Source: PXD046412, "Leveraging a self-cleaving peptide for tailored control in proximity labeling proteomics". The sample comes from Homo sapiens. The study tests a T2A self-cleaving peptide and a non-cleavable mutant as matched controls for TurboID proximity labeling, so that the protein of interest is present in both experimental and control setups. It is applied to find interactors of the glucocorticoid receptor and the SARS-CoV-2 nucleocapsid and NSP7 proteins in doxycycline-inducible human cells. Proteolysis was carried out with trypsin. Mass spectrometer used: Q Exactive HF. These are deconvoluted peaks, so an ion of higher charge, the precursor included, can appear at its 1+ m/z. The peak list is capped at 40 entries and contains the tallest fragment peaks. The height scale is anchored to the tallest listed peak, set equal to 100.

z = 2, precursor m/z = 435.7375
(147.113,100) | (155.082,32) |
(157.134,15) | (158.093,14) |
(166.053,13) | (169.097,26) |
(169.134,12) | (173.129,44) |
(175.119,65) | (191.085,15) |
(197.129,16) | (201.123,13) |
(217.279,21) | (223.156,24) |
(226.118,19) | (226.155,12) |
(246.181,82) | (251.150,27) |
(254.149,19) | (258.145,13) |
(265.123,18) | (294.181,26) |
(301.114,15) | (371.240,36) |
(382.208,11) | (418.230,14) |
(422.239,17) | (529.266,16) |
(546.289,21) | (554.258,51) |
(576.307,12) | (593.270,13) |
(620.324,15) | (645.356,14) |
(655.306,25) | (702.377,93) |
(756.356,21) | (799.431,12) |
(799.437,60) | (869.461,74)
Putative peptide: APGVQGDVK
P(correct): 99%
Elemental formula: C37H63N11O13 | Bonds covered: 7 of 8 | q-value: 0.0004
Fragment annotation:
147.113: y1
246.181: y2
418.230: y4
546.289: y5
645.356: y6
702.377: y7
799.431: y8
169.097: b2
226.118: b3
529.266: y5-17
254.149: int PGV
301.114: int QGD
382.208: int PGVQ
554.258: int PGVQGD